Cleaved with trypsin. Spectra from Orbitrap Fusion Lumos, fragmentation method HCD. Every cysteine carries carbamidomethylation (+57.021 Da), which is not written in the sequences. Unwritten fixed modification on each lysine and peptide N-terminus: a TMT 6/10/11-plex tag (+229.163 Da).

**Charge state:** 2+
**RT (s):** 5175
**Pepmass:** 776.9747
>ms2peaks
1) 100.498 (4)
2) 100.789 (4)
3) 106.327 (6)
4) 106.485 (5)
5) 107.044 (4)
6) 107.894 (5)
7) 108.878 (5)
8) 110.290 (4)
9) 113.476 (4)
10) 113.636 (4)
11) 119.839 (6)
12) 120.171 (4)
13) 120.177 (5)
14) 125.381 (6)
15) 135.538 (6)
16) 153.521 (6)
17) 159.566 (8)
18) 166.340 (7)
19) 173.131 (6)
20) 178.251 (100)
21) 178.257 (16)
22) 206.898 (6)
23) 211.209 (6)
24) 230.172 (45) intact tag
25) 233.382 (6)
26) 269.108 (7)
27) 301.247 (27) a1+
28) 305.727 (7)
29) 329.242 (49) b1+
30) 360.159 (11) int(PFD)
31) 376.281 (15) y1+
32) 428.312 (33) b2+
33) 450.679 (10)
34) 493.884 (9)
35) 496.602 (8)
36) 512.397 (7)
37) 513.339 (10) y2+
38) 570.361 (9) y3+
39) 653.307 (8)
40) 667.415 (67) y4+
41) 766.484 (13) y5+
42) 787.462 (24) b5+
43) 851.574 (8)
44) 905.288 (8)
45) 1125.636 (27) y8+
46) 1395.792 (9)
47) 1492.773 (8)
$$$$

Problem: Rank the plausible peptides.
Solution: VVPFDVPGHK
P(correct): 99%

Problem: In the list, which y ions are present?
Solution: y1, y2, y3, y4, y5 and y8.